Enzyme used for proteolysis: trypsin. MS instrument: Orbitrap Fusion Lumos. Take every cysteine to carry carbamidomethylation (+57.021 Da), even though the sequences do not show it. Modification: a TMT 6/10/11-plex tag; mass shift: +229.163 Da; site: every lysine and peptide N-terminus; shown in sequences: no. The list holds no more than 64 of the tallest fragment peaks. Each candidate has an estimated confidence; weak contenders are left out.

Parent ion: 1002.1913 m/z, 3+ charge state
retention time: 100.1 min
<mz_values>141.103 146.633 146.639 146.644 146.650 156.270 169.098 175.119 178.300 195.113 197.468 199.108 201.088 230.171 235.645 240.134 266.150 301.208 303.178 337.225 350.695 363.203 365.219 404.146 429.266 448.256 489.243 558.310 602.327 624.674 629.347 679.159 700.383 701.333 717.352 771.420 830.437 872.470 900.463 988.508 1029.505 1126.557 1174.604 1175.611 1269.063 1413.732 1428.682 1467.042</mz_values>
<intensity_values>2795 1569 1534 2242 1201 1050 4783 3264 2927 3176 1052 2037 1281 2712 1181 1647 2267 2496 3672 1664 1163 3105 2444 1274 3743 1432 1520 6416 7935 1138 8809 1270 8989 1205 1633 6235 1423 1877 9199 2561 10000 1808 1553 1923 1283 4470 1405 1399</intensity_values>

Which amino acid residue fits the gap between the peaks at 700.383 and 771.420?
Measured gap 71.037 versus residue mass 71.037: a match to alanine (A).

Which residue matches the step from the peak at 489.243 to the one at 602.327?
The two peaks differ by 113.084; this matches leucine or isoleucine (L/I), residue mass 113.084.

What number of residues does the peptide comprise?
28 amino acid residues.

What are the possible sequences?
AQEAAAEEPPPAVTPAASVSALDLGEQR
Confidence in the match: high, 99%

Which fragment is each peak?
- y1, 175.119
- y2, 303.178
- y4, 489.243
- y5, 602.327
- y6, 717.352
- y7, 830.437
- y9, 988.508
- y11, 1174.604
- y14, 1413.732
- b1, 301.208
- b2, 429.266
- b3, 558.310
- b4, 629.347
- b5, 700.383
- b6, 771.420
- b7, 900.463
- b8, 1029.505
- b9, 1126.557
- a7, 872.470
- int PA-CO, 141.103
- int PA, 169.098
- int PP, 195.113
- int TP, 199.108
- int EA, 201.088
- int PAA, 240.134
- int PPA, 266.150
- int PPPA, 363.203
- int PPAV, 365.219
- cleaved tag, 230.171
- y11 isotope, 1175.611